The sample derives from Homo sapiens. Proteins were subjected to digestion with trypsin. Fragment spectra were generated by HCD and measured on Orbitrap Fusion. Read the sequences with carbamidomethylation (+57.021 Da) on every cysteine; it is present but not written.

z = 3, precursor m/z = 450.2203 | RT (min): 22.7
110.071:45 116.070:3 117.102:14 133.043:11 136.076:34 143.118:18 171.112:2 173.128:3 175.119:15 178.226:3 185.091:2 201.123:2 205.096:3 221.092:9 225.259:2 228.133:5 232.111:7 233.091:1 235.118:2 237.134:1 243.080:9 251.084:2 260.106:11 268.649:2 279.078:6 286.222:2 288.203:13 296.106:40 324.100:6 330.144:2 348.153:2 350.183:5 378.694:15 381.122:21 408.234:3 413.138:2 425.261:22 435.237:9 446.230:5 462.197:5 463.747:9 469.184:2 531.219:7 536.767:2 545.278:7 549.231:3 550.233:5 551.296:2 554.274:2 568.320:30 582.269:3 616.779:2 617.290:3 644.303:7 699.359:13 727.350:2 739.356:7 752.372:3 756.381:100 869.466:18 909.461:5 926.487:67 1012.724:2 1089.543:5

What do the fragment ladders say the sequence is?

Charge 3+ and m/z 450.2203 put the neutral mass of the precursor at 1347.639 Da.

From the C-terminus, the y series, with water plus one proton (19.018) as its origin:
y1 175.119: +156.101 = R
y2 288.203: +113.084 = L/I
y3 425.261: +137.058 = H
y4 568.320: +143.059 = E(+14.02)
y5 699.359: +131.039 = M
y6 756.381: +57.022 = G
y7 869.466: +113.085 = L/I
y8 926.487: +57.021 = G
y9 1089.543: +163.056 = Y
Intact peptide (MH+) less the final y ion: 259.10 = possibly C(+57.02) + V, or M + Q (order not shown)

Sequence with mass gaps: [259.10]YGLGME(+14.02)HLR. L stands for leucine or isoleucine, which have the same mass.

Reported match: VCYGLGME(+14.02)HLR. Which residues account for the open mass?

The gap of 259.10 is VC(+57.02), calculated 259.099.
The peptide's calculated mass is 1347.643 Da.

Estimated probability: 90%
Ion assignments:
  175.12 y1
  288.20 y2
  425.26 y3
  568.32 y4
  699.36 y5
  350.18 y5 2+
  756.38 y6
  378.69 y6 2+
  869.47 y7
  435.24 y7 2+
  926.49 y8
  463.75 y8 2+
  1089.54 y9
  545.28 y9 2+
  260.11 b2
  408.23 y3-NH3
  551.30 y4-NH3
  739.36 y6-NH3
  909.46 y8-NH3
  536.77 y9-NH3 2+
  616.78 y10-NH3 2+
  232.11 a2
  143.12 int. GL-CO
  171.11 int. GL
  221.09 int. YG
  228.13 int. GLG
  296.11 int. CY-CO
  324.10 int. CY
  381.12 int. CYG
  469.18 int. GME(+14.02)H
  110.07 imm. H
  133.04 imm. C(cam)
  136.08 imm. Y